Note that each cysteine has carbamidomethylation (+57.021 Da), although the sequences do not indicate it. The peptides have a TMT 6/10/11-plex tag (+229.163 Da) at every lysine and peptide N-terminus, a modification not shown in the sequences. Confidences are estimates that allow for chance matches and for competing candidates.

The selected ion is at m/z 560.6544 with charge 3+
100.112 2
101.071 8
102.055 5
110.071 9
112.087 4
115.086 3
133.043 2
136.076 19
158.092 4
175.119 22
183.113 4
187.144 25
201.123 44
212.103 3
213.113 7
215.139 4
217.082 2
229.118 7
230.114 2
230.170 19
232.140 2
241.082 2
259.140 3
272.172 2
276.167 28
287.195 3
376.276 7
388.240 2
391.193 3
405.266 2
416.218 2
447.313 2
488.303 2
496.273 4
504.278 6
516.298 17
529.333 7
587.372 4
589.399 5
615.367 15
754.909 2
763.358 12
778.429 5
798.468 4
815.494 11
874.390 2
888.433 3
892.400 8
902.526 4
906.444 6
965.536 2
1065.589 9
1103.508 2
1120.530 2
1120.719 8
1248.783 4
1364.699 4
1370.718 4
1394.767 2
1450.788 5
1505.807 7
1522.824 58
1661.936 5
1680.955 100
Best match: GTQVYSPEKGR - 99%
Mods: only the fixed ones; Elemental formula: C68[13C]8H124N18[15N]2O22; Monoisotopic mass: 1678.9408 Da; Share of listed intensity explained: 28%; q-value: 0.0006; Protein: U5 small nuclear ribonucleoprotein 200 kDa helicase (SNRNP200, O75643); Protein's organism: Homo sapiens; Observed mass: 1678.941 Da; Order not fixed by the main ion series: P7-E8
Ions assigned: 101.07: immonium Q | 102.06: immonium E | 112.09: immonium R-NH3 | 136.08: immonium Y | 158.09: y1-NH3 | 175.12: y1 | 230.17: intact tag | 232.14: y2 | 287.20: b1 | 388.24: b2 | 488.30: a3 | 516.30: b3 | 587.37: a4 | 589.40: y3 | 615.37: b4 | 778.43: b5 | 798.47: y5-NH3 | 815.49: y5 | 902.53: y6 | 1065.59: y7

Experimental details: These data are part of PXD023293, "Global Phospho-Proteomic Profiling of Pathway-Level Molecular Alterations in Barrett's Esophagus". Derived from Homo sapiens. Sample conditions: material: esophageal biopsy; multiplexed: Barrett's esophagus, paired adjacent normal and non-Barrett's control biopsies. For digestion, trypsin was used. The instrument in this experiment was Q Exactive HF-X. Fragment m/z values are singly charged equivalents where a charge could be assigned, and as recorded otherwise.